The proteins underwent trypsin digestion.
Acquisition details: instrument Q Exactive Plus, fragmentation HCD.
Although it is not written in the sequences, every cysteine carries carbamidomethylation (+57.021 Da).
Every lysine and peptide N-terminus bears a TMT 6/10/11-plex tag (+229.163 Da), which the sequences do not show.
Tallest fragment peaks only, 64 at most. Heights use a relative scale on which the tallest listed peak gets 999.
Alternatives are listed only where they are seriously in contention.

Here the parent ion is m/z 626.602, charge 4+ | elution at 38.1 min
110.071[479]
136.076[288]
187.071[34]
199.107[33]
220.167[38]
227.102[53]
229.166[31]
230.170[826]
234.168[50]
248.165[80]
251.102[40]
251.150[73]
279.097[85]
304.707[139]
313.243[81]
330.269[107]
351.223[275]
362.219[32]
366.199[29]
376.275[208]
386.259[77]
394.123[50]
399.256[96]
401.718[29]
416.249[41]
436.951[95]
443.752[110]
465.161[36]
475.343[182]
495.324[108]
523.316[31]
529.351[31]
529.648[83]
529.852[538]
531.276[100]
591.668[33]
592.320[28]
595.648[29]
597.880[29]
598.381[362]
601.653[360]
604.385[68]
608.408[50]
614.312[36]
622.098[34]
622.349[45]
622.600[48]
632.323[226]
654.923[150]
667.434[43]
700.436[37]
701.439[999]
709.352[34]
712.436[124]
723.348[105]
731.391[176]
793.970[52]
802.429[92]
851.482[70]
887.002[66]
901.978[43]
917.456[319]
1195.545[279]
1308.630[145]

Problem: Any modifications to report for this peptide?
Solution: No, there is none to report.

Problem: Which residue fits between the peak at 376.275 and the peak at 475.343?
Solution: The distance between the peaks is 99.068, which fits the residue mass of valine (V), 99.068.

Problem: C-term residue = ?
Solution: It is lysine (K).

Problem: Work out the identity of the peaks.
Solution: 110.071: immonium H; 136.076: immonium Y; 187.071: internal AD; 199.107: internal PE-CO; 227.102: internal PE; 230.170: whole tag; 251.102: internal DY-CO; 251.150: internal LH; 279.097: internal DY; 351.223: y4++; 376.275: y1+; 394.123: internal DYD; 399.256: y6+++; 416.249: b1+; 436.951: y7+++; 465.161: internal ADYD; 475.343: y2+; 495.324: internal HK; 529.648: y9+++; 529.852: y5++; 531.276: b2+; 591.668: y11+++; 598.381: y6++; 601.653: b11+++; 604.385: y3+; 608.408: internal LHK; 614.312: b3-H2O+; 622.098: precursor-H2O++++; 622.349: precursor-NH3++++; 622.600: precursor-NH3++++ M+1; 632.323: b3+; 654.923: y7++; 701.439: y4+; 712.436: y8++; 723.348: b10++; 731.391: b4+; 793.970: y9++; 802.429: b5+; 851.482: y10++; 887.002: y11++; 901.978: b11++; 917.456: b6+; 1195.545: b8+; 1308.630: b9+

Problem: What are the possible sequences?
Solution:
1) WDTVADYDLHKPEVK	99%